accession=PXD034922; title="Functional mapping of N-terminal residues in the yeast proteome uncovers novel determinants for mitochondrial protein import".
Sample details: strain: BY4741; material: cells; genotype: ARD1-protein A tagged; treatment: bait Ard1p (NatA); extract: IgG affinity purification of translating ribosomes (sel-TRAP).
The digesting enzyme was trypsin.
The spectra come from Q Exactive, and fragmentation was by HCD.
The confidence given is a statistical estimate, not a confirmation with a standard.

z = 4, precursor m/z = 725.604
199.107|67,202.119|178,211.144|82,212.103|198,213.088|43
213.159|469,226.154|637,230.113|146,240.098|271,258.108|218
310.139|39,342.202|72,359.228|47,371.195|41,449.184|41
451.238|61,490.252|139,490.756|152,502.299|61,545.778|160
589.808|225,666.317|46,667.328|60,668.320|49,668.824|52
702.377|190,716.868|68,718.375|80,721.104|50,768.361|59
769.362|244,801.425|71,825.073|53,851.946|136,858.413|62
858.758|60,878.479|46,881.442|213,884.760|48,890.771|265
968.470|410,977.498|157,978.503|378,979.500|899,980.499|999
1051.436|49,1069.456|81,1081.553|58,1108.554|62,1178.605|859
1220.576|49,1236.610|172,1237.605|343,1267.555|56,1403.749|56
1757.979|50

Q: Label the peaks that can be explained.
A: y3++ = 202.119, y4 = 502.299, y6 = 718.375, y7 = 881.442, y8 = 968.470, y9 = 1081.553, y10 = 1178.605, y10++ = 589.808, y12 = 1403.749, y12++ = 702.377, y14++ = 801.425, y15++ = 851.946, y22++ = 1236.610, y23+++ = 858.413, y24+++ = 890.771, b2 = 230.113, y16-H2O++ = 878.479, b2-H2O = 212.103, b2-NH3 = 213.088, b3-NH3 = 310.139, prec-H2O++++ = 721.104, ATPT internal = 371.195

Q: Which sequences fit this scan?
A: QTPTEEESHSATPTPKPLSYSEVVER [firm]

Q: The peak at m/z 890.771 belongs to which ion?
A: m/z 890.771 = y24+++; the last 24 residues (PTEEESHSATPTPKPLSYSEVVER), charge 3+.

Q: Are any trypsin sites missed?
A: Zero.

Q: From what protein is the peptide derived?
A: Protein PSP2 (PSP2, P50109), residues 297 to 322.